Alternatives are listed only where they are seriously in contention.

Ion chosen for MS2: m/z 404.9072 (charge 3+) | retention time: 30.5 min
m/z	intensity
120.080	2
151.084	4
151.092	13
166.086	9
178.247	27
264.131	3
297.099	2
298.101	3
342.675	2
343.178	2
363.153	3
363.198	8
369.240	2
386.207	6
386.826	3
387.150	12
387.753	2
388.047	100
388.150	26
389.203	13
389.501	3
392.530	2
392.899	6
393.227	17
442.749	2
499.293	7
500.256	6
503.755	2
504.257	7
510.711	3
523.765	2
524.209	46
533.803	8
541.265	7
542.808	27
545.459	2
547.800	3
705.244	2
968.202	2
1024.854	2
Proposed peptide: KSLLASLHTSR
Match confidence: 0.99
Runners-up: n/a
Mods: none
Calculated monoisotopic mass: 1211.6986 Da
Precursor error: +0.9 ppm
Matched intensity: 16%
Bond coverage: 6 of 10
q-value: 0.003
Protein match: E3 ubiquitin-protein ligase UBR4 (UBR4, Q5T4S7)
Residues: 2526-2536
Protein's organism: Homo sapiens
Precursor neutral mass: 1211.700 Da
Ions assigned:
120.080	2	unassigned
151.084	4	unassigned
151.092	13	unassigned
166.086	9	unassigned
178.247	27	unassigned
264.131	3	unassigned
297.099	2	unassigned
298.101	3	unassigned
342.675	2	unassigned
343.178	2	unassigned
363.153	3	unassigned
363.198	8	y3
369.240	2	unassigned
386.207	6	y7^2+
386.826	3	unassigned
387.150	12	unassigned
387.753	2	unassigned
388.047	100	unassigned
388.150	26	unassigned
389.203	13	unassigned
389.501	3	unassigned
392.530	2	unassigned
392.899	6	unassigned
393.227	17	unassigned
442.749	2	y8^2+
499.293	7	y9^2+
500.256	6	y4
503.755	2	unassigned
504.257	7	unassigned
510.711	3	unassigned
523.765	2	unassigned
524.209	46	unassigned
533.803	8	y10-H2O^2+
541.265	7	unassigned
542.808	27	y10^2+
545.459	2	unassigned
547.800	3	unassigned
705.244	2	unassigned
968.202	2	unassigned
1024.854	2	unassigned

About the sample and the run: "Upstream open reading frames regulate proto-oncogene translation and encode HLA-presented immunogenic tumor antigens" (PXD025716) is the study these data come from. Organism of origin: Homo sapiens. Sample details: material: CD34-enriched hematopoietic progenitor cells from mobilized blood; clinical group: benign (no hematological malignancy); extract: HLA class I peptides (W6/32 immunoaffinity); method: nano-LC-MS/MS, Orbitrap Fusion Lumos, CID, positive. No protease was added before measurement. The spectra were recorded with CID fragmentation.